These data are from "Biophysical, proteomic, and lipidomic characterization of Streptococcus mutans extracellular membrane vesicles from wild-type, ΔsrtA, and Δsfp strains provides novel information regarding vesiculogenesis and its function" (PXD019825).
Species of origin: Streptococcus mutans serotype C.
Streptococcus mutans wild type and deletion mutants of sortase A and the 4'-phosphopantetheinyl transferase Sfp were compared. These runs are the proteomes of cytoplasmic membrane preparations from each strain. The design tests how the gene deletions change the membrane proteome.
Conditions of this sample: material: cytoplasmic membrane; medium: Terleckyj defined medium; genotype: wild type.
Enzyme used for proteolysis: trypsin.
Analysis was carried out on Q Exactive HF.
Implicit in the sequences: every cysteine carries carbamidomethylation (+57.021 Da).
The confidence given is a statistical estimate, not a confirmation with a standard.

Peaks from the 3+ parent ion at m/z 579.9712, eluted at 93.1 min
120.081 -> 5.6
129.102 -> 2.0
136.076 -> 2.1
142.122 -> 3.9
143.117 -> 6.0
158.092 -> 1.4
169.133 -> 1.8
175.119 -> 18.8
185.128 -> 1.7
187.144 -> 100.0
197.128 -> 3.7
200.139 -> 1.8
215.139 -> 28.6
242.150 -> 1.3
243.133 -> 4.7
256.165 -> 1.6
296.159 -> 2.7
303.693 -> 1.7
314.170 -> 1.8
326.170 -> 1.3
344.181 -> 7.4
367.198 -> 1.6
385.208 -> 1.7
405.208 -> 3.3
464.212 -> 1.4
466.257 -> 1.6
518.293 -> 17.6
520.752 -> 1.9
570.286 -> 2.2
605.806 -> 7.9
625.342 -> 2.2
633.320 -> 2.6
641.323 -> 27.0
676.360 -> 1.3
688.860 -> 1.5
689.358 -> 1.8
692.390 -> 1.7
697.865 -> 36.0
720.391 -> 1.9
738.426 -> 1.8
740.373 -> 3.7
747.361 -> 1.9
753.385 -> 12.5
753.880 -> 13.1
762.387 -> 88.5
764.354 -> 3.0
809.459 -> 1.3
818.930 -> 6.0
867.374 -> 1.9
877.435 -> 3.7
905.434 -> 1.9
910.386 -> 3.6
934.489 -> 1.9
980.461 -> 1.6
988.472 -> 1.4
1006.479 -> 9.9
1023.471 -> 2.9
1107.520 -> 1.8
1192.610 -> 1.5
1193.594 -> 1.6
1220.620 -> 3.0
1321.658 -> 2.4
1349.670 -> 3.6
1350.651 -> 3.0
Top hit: M[Oxidation]SSYLLAFALGNLHGK
Confidence: 60%
Interpreted peaks: [(120.08, "F immonium"), (129.10, "y1-18"), (136.08, "Y immonium"), (625.34, "y6"), (738.43, "y7"), (764.35, "b7-18"), (809.46, "y8")]